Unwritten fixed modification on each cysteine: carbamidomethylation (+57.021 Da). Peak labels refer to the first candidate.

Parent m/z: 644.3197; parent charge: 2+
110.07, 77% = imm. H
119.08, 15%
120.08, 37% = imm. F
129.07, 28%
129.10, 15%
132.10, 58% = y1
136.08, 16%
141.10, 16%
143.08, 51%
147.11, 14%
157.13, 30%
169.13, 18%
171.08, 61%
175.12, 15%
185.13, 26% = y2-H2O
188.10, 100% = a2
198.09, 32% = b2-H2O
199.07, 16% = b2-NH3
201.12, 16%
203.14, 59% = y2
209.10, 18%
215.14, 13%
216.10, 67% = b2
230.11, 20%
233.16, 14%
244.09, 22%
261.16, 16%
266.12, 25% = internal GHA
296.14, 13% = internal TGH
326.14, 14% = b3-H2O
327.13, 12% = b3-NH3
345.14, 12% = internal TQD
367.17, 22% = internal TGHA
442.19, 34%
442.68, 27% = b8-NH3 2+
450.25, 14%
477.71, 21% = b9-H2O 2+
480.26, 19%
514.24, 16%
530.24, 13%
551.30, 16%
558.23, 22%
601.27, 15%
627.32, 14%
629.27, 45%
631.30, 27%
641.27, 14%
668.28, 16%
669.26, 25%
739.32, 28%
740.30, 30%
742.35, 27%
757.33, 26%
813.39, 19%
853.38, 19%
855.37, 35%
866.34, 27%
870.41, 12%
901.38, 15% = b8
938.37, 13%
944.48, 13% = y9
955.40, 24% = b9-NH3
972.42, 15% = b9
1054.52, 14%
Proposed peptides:
- NTQDFTGHALAL, probability 0.99
Formula: C56H86N16O19; Theoretical neutral mass: 1286.6255 Da; Backbone bonds with an ion: 6 of 11; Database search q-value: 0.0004; Order taken from the database: N1-T2, D4-H8

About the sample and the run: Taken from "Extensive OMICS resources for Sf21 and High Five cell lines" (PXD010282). Species listed for the study: Spodoptera frugiperda and Trichoplusia ni. Sample conditions: strain: Sf21; material: cells; extract: tryptic peptides, high pH reversed-phase prefractionated; method: MaxQuant Andromeda peak list, HCD FTMS. Enzyme: trypsin. Charge deconvolution was applied to those fragments whose charge was readable.